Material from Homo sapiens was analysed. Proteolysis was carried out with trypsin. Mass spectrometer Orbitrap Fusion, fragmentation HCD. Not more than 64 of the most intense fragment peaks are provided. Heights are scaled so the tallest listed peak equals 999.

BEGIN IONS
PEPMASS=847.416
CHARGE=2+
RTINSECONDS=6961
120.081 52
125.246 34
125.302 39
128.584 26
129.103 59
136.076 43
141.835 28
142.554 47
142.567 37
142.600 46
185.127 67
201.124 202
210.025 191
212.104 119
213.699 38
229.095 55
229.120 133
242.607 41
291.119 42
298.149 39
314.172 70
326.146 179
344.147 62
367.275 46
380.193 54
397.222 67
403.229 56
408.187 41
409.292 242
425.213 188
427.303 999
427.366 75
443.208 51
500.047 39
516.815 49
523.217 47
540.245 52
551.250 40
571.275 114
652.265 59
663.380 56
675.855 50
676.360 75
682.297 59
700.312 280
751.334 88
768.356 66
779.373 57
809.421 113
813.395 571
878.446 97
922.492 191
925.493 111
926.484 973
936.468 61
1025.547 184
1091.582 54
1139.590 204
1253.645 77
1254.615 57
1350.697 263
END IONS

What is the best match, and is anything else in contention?
* DLDPNNVIIEQEER[Label:13C(6)15N(4)]: high

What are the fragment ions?
m/z 185.127: y1
m/z 314.172: y2
m/z 443.208: y3
m/z 571.275: y4
m/z 700.312: y5
m/z 813.395: y6
m/z 926.484: y7
m/z 1025.547: y8
m/z 1139.590: y9
m/z 1253.645: y10
m/z 1350.697: y11
m/z 675.855: y11++
m/z 229.120: b2
m/z 344.147: b3
m/z 768.356: b7
m/z 682.297: y5-H2O
m/z 652.265: b6-NH3
m/z 751.334: b7-NH3
m/z 201.124: a2
m/z 212.104: internal PN
m/z 229.095: internal NN
m/z 326.146: internal PNN
m/z 425.213: internal PNNV
m/z 676.360: y11++ isotope

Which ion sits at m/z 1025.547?
The peak at m/z 1025.547 is y8: the last 8 residues (VIIEQEER), charge 1+.

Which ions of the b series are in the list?
b2, b3 and b7.